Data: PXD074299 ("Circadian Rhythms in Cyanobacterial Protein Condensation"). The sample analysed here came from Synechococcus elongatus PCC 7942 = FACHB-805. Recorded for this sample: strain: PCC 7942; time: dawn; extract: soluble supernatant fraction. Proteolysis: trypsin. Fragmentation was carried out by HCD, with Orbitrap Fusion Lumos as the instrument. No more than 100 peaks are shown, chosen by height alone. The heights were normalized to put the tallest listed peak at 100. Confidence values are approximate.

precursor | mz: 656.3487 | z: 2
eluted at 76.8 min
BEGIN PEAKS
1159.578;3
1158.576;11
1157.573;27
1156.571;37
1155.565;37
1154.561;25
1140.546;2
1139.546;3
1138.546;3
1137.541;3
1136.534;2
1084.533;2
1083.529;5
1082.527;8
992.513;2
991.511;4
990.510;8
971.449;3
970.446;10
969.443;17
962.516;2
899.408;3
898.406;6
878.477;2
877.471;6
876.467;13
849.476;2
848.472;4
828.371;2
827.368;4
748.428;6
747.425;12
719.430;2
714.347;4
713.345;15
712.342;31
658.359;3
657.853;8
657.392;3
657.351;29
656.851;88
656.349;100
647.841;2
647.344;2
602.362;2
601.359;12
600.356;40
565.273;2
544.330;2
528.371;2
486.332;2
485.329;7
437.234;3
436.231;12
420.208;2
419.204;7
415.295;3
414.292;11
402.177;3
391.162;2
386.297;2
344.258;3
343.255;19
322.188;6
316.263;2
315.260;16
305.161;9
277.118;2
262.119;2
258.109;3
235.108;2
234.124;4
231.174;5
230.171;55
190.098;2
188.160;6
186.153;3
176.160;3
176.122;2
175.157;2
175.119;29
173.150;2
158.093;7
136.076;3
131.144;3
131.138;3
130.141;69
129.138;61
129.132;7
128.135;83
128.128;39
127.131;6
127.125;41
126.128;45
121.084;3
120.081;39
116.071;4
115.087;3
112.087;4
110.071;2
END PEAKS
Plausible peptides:
1. [+229.1629]-LAADFENFR (0.99)
Modifications: a TMT 6/10/11-plex tag on the N-terminus; Formula: C57[13C]4H91N14[15N]O17; Calculated mass: 1310.6822 Da; Cleavages seen: 8 of 8; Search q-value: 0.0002; Precursor neutral mass: 1310.683 Da; Residues whose order the peaks leave open: none
Annotation: 112.09 (imm(R-NH3)); 120.08 (imm(F)); 121.08 (imm(F) M+1); 126.13 (tag reporter); 127.13 (tag reporter); 127.13 (tag reporter); 128.13 (tag reporter); 128.14 (tag reporter); 129.13 (tag reporter); 129.14 (tag reporter); 130.14 (tag reporter); 131.14 (tag reporter); 131.14 (tag reporter); 158.09 (y1-NH3); 175.12 (y1); 176.12 (y1 M+1); 230.17 (cleaved tag); 231.17 (cleaved tag M+1); 234.12 (int. NF-CO); 258.11 (int. AAD); 262.12 (int. NF); 277.12 (int. FE); 305.16 (y2-NH3); 315.26 (a1); 316.26 (a1 M+1); 322.19 (y2); 343.26 (b1); 344.26 (b1 M+1); 386.30 (a2); 391.16 (int. FEN); 414.29 (b2); 415.30 (b2 M+1); 419.20 (y3-NH3); 420.21 (y3-NH3 M+1); 436.23 (y3); 437.23 (y3 M+1); 485.33 (b3); 486.33 (b3 M+1); 565.27 (y4); 600.36 (b4); 601.36 (b4 M+1); 602.36 (b4 M+2); 647.34 (p-H2O++); 647.84 (p-NH3++); 656.35 (p++); 656.85 (p++ M+1); 657.35 (p++ M+2); 657.85 (p++ M+3); 712.34 (y5); 713.35 (y5 M+1); 714.35 (y5 M+2); 719.43 (a5); 747.43 (b5); 748.43 (b5 M+1); 827.37 (y6); 828.37 (y6 M+1); 848.47 (a6); 849.48 (a6 M+1); 876.47 (b6); 877.47 (b6 M+1); 878.48 (b6 M+2); 898.41 (y7); 899.41 (y7 M+1); 962.52 (a7); 969.44 (y8); 970.45 (y8 M+1); 971.45 (y8 M+2); 990.51 (b7); 991.51 (b7 M+1); 992.51 (b7 M+2)